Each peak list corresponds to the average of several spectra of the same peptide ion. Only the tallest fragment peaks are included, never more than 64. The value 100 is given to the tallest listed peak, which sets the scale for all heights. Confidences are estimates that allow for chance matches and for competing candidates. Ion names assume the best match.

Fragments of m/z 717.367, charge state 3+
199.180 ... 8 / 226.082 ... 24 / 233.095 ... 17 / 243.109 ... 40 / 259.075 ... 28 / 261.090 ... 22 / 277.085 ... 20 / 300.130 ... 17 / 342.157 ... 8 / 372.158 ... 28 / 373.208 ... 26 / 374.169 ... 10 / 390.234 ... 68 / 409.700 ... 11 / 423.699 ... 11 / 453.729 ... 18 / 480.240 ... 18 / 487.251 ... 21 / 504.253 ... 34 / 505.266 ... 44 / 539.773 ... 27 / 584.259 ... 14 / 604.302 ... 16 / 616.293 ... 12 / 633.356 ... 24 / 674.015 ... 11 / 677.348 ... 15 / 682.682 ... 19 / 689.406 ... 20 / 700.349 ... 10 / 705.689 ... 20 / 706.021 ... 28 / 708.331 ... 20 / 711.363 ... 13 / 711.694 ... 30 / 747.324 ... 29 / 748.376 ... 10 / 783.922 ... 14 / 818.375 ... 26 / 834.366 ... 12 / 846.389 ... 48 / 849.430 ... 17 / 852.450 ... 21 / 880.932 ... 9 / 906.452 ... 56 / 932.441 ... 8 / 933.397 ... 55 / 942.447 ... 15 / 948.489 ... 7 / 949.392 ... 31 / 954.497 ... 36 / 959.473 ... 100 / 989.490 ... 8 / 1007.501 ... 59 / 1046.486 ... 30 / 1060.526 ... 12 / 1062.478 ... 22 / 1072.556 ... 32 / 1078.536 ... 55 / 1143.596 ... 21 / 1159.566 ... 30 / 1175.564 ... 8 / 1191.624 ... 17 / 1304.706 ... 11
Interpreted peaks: y(4) (390.234), y(5) +N(+0.98) (505.266), y(6) +K (633.356), y(7) +D (748.376), y(8) +T (849.430), y(9) +G (906.452), y(9)(2+) (453.729), y(10) +T (1007.501), y(10)(2+) (504.253), y(11) +A (1078.536), y(11)(2+) (539.773), y(12) +I (1191.624), y(13) +L (1304.706), y(15)(2+) +YV (783.922), y(16)(2+) +H (852.450), y(18)(2+) +GF (954.497), b(2) +NQ (243.109), b(3) +G (300.130), b(5) +FH (584.259), b(6) +Y (747.324), b(7) +V (846.389), b(7)(2+) (423.699), b(8) +L (959.473), b(8)(2+) (480.240), b(9) +I (1072.556), b(10) +A (1143.596), b(16)(2+) (880.932), y(4)-NH3 (373.208), y(5)-H2O (487.251), y(10)-H2O (989.490), y(11)-H2O (1060.526), b(2)-NH3 (226.082), b(8)-NH3 (942.447), precursor-H2O(3+) (711.363), precursor-NH3(3+) (711.694), int(GFH) (342.157)
Top candidate: NQGFHYVLIATGTDKN(+0.98)SGVK, secure
Modifications: deamidation on N16
Elemental formula: C95H148N26O31
Monoisotopic mass: 2149.0804 Da
Intensity explained: 65%
Backbone bonds with an ion: 15 of 19
Protein: Putative oxidoreductase YgfK (ygfK, Q46811)
Order taken from the database: N1-Q2, S17-K20

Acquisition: The material is from Escherichia coli. Tandem mass spectra were obtained by HCD.